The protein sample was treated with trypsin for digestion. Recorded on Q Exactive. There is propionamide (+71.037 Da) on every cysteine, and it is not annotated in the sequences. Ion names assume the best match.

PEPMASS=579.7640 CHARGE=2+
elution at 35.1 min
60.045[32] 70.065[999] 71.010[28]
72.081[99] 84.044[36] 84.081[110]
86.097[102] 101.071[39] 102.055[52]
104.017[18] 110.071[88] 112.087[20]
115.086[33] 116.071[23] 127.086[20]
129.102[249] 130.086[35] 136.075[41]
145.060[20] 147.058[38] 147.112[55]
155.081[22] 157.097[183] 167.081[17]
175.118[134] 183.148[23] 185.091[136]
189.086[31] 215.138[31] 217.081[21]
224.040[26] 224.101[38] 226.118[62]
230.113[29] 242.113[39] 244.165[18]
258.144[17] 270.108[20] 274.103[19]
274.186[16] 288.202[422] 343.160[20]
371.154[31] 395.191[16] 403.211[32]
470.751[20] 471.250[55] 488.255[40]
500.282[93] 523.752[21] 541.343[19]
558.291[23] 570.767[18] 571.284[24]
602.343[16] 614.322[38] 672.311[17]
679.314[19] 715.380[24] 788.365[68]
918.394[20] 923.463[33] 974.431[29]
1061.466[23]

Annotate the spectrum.
ion	m/z
y1 +R	175.118
y2 +L	288.202
y4 +PD	500.282
y5 +N	614.322
y6 +C	788.365
y8 +GE	974.431
y9 +S	1061.466
b2 +PS	185.091
b3 +G	242.113
b4 +E	371.154
b2-H2O	167.081
b3-H2O	224.101
a2	157.097
a4	343.160
internal-SG	145.060
internal-SGE	274.103
imm. S	60.045
imm. P	70.065
imm. E-H2O	84.044
imm. L/I	86.097
imm. E	102.055
imm. R-NH3	112.087

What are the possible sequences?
{"PSGECNPDLR": "high, 99%"}

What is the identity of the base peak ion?
m/z 70.065 is labelled imm. P, which refers to the immonium ion of proline.

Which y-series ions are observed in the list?
y1, y2, y4, y5, y6, y8 and y9.

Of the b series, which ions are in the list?
b2, b3 and b4.